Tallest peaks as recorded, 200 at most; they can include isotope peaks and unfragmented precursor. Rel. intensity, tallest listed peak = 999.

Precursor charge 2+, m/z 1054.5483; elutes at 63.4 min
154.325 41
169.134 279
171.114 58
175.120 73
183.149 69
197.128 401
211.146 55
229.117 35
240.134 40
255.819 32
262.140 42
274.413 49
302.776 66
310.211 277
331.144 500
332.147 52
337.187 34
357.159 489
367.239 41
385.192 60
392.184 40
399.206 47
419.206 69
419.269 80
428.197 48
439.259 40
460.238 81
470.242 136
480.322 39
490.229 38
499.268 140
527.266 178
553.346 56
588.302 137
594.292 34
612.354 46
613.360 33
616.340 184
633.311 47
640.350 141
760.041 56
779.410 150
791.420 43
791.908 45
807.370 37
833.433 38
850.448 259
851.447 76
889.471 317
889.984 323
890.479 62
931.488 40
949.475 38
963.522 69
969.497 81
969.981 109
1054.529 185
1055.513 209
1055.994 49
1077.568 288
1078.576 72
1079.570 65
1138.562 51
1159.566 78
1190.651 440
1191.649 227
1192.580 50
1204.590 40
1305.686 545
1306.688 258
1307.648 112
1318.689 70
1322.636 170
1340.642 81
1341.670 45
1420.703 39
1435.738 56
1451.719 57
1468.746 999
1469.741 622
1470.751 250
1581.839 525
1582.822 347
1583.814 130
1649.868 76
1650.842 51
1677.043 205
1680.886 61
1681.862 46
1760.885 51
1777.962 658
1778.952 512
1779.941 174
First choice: GLC(+57.02)PVIYDINLAYRPTDK
Confidence: 0.99
Other possibilities: none in contention
PTMs: carbamidomethylation on C3; Molecular formula: C95H150N24O28S; Precursor error: +2.3 ppm; Intensity explained: 72%; Source protein: 1-Acylglycerol-3-phosphate O-acyltransferase 3, isoform E (Agpat3, D5AEK7); Location: 233-250
Fragment ions:
y12 1468.746
y15 1777.962
y12 13C 1469.741
y11 1305.686
y13 1581.839
y15 13C 1778.952
b3 331.144
int(C(+57.02)PV) 357.159
y10 1190.651
int(PV) 197.128
y15²⁺ 889.471
y9 1077.568
int(PV-CO) 169.134
int(PVI) 310.211
y7 850.448
y11 13C 1306.688
y12 13C2 1470.751
y10 13C 1191.649
y5 616.340
b5 527.266
y15 13C2 1779.941
y6 779.410
b6 640.350
a5 499.268
int(PVIYD) 588.302
int(LC(+57.02)PV) 470.242
y4 460.238
y16²⁺ 969.497
y7 13C 851.447
y9 13C 1078.576
y8 963.522
y9 13C2 1079.570
y14 1680.886
b2 171.114
y12-NH3 1451.719
b3 13C 332.147
b4 428.197
a6 612.354
y13²⁺ 791.420
y2 262.140
int(IYD) 392.184
y7-NH3 833.433
int(DI) 229.117
a6 13C 613.360

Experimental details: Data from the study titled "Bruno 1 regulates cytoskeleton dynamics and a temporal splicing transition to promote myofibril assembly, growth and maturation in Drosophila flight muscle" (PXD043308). In terms of species, the sample is from Drosophila melanogaster. Recorded for this sample: material: flight muscle. The protein sample was treated with trypsin for digestion. MS instrument: Q Exactive HF | fragmentation: HCD.